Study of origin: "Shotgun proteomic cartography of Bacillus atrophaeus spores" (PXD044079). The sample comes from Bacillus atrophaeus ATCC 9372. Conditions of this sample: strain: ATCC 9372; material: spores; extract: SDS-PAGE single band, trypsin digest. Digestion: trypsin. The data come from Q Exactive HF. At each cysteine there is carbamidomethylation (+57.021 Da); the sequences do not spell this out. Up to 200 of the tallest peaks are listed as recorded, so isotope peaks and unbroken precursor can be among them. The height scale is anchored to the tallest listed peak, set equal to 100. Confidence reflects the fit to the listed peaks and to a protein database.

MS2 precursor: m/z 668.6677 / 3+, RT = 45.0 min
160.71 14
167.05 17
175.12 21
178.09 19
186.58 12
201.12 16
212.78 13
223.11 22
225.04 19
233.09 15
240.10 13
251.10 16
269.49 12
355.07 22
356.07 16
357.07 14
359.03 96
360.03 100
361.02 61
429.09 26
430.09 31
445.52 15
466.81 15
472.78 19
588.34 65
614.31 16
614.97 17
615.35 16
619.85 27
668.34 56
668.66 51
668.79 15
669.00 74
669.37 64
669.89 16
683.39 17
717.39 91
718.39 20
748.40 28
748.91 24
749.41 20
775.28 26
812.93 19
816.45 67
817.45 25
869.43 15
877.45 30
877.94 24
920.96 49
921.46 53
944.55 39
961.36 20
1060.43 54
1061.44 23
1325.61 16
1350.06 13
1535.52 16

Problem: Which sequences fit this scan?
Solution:
  YSEEHEWVKVEGEKVR | 0.99

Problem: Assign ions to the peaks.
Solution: 175.12 y1 | 223.11 a2 | 233.09 b2-H2O | 251.10 b2 | 472.78 y8²⁺ | 588.34 y5 | 614.31 y15³⁺ | 615.35 y10²⁺ | 668.66 p³⁺ | 669.00 p³⁺ M+1 | 717.39 y6 | 718.39 y6 M+1 | 748.40 y12²⁺ | 748.91 y12²⁺ M+1 | 749.41 y12²⁺ M+2 | 775.28 b6 | 812.93 y13²⁺ | 816.45 y7 | 817.45 y7 M+1 | 877.45 y14²⁺ | 877.94 y14²⁺ M+1 | 920.96 y15²⁺ | 921.46 y15²⁺ M+1 | 944.55 y8 | 961.36 b7 | 1060.43 b8 | 1061.44 b8 M+1